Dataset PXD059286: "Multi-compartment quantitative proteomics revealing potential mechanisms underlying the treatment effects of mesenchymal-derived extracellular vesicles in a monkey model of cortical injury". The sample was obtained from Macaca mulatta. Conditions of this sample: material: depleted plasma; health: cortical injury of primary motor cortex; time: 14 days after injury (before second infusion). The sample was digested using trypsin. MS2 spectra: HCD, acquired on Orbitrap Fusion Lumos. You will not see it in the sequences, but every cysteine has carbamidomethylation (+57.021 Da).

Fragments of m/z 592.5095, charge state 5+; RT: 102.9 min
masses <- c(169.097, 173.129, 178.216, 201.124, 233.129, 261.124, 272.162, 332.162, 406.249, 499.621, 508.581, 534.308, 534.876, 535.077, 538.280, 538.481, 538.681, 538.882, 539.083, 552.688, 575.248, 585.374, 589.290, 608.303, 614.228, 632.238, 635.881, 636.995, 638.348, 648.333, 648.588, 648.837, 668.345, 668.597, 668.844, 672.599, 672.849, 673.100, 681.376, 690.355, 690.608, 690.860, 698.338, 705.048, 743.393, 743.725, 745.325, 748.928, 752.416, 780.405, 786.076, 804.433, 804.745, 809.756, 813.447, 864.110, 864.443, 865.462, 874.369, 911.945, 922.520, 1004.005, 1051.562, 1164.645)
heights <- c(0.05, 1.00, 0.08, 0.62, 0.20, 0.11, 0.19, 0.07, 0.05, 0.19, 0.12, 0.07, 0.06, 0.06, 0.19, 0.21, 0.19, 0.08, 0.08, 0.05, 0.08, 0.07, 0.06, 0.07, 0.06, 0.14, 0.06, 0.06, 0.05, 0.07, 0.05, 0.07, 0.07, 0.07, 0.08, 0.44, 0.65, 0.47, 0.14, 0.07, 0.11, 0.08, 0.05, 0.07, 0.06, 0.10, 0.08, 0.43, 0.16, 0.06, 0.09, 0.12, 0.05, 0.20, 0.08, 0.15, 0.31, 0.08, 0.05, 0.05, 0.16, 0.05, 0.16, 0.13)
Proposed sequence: SLAPYAQDAQEKLNHQLEGLAFQMKK
Reliability: 0.99
Chemical formula: C131H208N36O40S
Precursor mass error: +1.4 ppm
Backbone bonds with an ion: 14 of 25
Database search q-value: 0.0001
Measured neutral mass: 2957.511 Da
Order taken from the database: S1-L2, A9-Q16, G19-L20, M24-K26
Explained peaks: a2 at 173.129, b2 at 201.124, b3 at 272.162, internal-APY at 332.162, y3 at 406.249, y4 at 534.308, y23(5+) at 538.280, y23(5+)+i at 538.481, y23(5+)+2i at 538.681, y23(5+)+3i at 538.882, internal-PYAQD at 575.248, y11-NH3(2+) at 638.348, y5 at 681.376, y18(3+) at 705.048, y19(3+) at 743.393, y19(3+)+i at 743.725, y6 at 752.416, y20(3+) at 786.076, y21(3+) at 809.756, y22(3+) at 864.110, y22(3+)+i at 864.443, y8 at 922.520, y9 at 1051.562, y10 at 1164.645